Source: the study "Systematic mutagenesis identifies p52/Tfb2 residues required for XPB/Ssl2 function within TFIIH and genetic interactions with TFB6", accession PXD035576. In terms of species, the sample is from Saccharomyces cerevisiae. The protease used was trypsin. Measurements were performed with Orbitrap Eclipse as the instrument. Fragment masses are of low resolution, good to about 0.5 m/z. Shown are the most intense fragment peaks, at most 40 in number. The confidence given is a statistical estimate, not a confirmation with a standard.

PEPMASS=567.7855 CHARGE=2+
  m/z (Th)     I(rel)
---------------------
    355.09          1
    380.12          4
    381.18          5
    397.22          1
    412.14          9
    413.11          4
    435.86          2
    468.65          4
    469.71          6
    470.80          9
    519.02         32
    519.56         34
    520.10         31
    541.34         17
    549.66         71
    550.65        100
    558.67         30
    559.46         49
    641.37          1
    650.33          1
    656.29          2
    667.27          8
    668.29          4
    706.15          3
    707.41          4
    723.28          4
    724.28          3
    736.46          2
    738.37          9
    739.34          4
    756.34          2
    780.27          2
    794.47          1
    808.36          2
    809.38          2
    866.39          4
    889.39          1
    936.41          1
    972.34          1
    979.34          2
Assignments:
- y3 +AQH, 355.09
- y4 +G, 412.14
- y7 +VGV, 667.27
- y8 +A, 738.37
- y10 +GA, 866.39
- b9, 723.28
- b5-17, 380.12
- precursor-18^2, 558.67
- y7 M+1, 668.29
- y8 M+1, 739.34
Match: GPNGAAVGVGAQH - 99%
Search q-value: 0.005
Source protein: Pyruvate dehydrogenase E1 component subunit beta, mitochondrial (PDB1, P32473)
Residues: 152-164
Species: Saccharomyces cerevisiae
Order not shown by the fragments: G1-N3, G4-A5, V7-V9, A11-H13